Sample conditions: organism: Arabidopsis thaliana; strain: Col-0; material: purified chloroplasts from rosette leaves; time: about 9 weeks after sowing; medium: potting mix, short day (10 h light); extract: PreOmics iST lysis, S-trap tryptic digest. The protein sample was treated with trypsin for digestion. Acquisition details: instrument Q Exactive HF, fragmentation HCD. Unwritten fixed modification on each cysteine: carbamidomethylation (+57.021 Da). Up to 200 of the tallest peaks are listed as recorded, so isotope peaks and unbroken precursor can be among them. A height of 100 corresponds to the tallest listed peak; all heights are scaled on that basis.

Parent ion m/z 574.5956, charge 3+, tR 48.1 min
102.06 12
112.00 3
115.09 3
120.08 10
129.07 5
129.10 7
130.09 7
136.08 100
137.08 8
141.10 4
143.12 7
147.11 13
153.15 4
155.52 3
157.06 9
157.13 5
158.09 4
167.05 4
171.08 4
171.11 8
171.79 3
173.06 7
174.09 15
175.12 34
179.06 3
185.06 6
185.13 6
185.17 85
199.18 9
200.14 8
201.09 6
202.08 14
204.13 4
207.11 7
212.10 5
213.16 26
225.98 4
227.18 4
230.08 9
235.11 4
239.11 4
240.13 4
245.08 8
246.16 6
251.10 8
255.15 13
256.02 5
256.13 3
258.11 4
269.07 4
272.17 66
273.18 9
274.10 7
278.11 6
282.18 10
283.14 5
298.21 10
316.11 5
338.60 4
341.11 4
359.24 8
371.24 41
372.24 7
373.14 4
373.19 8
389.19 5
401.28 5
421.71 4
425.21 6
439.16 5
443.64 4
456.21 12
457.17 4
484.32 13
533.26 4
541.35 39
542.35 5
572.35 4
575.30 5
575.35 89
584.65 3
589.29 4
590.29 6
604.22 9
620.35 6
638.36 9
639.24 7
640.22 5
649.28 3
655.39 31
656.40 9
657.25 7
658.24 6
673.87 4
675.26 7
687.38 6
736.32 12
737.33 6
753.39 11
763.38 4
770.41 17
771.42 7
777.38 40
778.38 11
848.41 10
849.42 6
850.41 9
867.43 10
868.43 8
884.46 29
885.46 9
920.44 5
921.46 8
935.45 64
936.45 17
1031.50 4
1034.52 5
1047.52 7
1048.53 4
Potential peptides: {"NSTGDEAYNDNGLVPR": "99%"}
Calculated mass: 1720.7653 Da | Precursor error: -0.2 ppm | Explained intensity: 55% | Bonds covered: 11 of 15 | Measured neutral mass: 1720.765 Da | Order not shown by the fragments: N1-S2, T3-E6
Peak annotations: [(102.06, "immonium E"), (136.08, "immonium Y"), (137.08, "immonium Y 13C"), (143.12, "int(GL-CO)"), (158.09, "y1-NH3+"), (171.11, "int(GL)"), (173.06, "int(GD)"), (174.09, "a2+"), (175.12, "y1+"), (185.06, "b2-NH3+"), (185.17, "int(LV-CO)"), (201.09, "int(EA)"), (202.08, "b2+"), (207.11, "int(AY-CO)"), (213.16, "int(LV)"), (230.08, "int(ND)"), (235.11, "int(AY)"), (245.08, "int(DE)"), (255.15, "y2-NH3+"), (272.17, "y2+"), (273.18, "y2+ 13C"), (274.10, "int(TGD)"), (278.11, "int(YN)"), (316.11, "int(DEA)"), (371.24, "y3+"), (372.24, "y3+ 13C"), (373.14, "int(GDEA)"), (457.17, "b5-H2O+"), (484.32, "y4+"), (541.35, "y5+"), (542.35, "y5+ 13C"), (604.22, "b6+"), (638.36, "y6-NH3+"), (655.39, "y6+"), (656.40, "y6+ 13C"), (657.25, "b7-H2O+"), (658.24, "b7-NH3+"), (675.26, "b7+"), (753.39, "y7-NH3+"), (770.41, "y7+"), (771.42, "y7+ 13C"), (867.43, "y8-NH3+"), (884.46, "y8+"), (885.46, "y8+ 13C"), (1047.52, "y9+"), (1048.53, "y9+ 13C")]